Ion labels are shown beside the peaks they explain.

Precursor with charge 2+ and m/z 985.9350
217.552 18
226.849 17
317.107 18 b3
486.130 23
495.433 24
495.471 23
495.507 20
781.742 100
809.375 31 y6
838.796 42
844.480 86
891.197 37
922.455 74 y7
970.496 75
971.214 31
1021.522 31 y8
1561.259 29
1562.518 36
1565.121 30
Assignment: SDNLEM(+15.99)DEVIQDYVER
Conf.: probable
Runners-up: none close
PTMs: oxidation on M6
Formula: C81H127N21O34S
Calculated monoisotopic mass: 1969.8575 Da
Intensity explained: 21%
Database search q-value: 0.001
Measured neutral mass: 1969.855 Da
Stretches of unproven order: S1-N3, L4-E8, Q11-R16

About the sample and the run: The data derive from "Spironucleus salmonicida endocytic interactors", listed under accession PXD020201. The sample was prepared from Spironucleus salmonicida. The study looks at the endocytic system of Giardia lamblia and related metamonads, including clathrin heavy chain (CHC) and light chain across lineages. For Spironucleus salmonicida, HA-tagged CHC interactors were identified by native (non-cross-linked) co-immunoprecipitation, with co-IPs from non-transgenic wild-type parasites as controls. Experimental condition: extract: native anti-HA co-immunoprecipitation eluate. Proteins were proteolysed with trypsin. The instrument was Orbitrap Fusion Lumos.